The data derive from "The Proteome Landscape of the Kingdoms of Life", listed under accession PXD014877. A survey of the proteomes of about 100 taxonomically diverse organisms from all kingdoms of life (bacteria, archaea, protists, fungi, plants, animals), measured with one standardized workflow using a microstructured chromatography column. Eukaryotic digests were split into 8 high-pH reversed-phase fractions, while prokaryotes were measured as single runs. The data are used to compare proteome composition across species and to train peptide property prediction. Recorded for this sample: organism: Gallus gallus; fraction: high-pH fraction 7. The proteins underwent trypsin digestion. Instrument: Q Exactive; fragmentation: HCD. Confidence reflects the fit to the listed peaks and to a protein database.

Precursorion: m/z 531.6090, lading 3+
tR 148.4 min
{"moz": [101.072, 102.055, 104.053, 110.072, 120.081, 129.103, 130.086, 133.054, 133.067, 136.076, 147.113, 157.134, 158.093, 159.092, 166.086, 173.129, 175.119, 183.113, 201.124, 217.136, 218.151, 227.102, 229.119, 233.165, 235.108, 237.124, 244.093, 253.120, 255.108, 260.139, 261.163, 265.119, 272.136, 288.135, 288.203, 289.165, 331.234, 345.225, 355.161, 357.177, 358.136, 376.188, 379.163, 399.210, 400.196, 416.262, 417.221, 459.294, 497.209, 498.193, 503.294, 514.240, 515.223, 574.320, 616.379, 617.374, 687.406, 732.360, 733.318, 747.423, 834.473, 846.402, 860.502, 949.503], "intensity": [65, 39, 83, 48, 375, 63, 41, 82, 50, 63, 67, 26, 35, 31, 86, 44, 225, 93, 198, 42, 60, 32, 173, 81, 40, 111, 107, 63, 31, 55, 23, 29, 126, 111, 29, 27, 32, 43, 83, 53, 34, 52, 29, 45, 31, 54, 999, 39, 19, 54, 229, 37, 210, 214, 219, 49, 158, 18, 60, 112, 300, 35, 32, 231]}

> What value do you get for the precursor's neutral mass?
1591.805 Da, which is the difference m/z − 1.00728 multiplied by 3.

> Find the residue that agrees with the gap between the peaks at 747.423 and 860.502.
Gap: 113.079 | Match: leucine or isoleucine (L/I) | Residue mass: 113.084

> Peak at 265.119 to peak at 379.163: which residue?
It works out to 114.044, which fits asparagine (N) (residue mass 114.043).

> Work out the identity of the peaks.
503.294 [y5+]; 175.119 [y1+]; 616.379 [y6+]; 747.423 [y7+]; 237.124 [a2+]; 104.053 [imm M]; 355.161 [int PEQ]; 101.072 [imm Q]; 136.076 [imm Y]; 733.318 [b6+]; 416.262 [y4+]; 345.225 [y3+]; 102.055 [imm E]; 846.402 [b7+]; 158.093 [y1-NH3+]; 860.502 [y8+]; 379.163 [b3+]; 265.119 [b2+]

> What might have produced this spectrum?
TYNPEQIMLSAAVR
Conf.: high
Looks chimeric with: LDFLDQLAK/2 at m/z 531.79, with 147.113 [y1+]; 218.151 [y2+]; 229.119 [b2+]; 331.234 [y3+]; 376.188 [b3+]; 459.294 [y4+]; 574.320 [y5+]; 687.406 [y6+]; 732.360 [b6+]; 834.473 [y7+]; 949.503 [y8+]